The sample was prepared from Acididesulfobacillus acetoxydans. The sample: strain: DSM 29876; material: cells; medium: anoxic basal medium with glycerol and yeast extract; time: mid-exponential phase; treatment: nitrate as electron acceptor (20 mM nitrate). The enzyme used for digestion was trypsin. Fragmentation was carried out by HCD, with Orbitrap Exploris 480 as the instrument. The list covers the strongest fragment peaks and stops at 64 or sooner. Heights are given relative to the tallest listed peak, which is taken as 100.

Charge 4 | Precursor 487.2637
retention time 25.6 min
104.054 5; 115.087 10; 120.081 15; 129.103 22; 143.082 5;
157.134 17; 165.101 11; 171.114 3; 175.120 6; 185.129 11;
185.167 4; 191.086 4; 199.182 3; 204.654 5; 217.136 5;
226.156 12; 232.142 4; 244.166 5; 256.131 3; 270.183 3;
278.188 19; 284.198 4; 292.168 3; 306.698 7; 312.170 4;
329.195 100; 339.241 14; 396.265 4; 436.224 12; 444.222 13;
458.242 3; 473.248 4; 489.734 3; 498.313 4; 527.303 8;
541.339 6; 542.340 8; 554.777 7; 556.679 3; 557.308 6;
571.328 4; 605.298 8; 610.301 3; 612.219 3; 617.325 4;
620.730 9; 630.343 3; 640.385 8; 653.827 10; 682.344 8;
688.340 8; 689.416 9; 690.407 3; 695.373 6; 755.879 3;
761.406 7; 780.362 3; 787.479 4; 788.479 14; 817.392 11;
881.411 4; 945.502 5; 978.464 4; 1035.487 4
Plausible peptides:
1) PKIPFGPTYKEMLDPGR | very high
Formula: C90H140N22O24S
Calculated monoisotopic mass: 1945.0132 Da
Matched intensity: 53%
Cleavages seen: 15 of 16
Source protein: Cysteine synthase (DEACI_0293, A0A8S0X182)
Location: 2-18
Organism: Acididesulfobacillus acetoxydans
Order taken from the database: P1-K2
Explained peaks: 329.195 y3, 120.081 immonium F, 339.241 b3, 444.222 y4, 436.224 y11+++, 226.156 b2, 165.101 y3++, 817.392 y7, 653.827 y11++, 682.344 y12++, 605.298 y10++, 640.385 b6, 688.340 y6, 554.777 y9++, 175.120 y1, 557.308 y5, 695.373 b12++, 104.054 immonium M, 312.170 y3-NH3, 232.142 y2, 473.248 y8++, 292.168 internal YK, 755.879 y13++, 256.131 internal GPT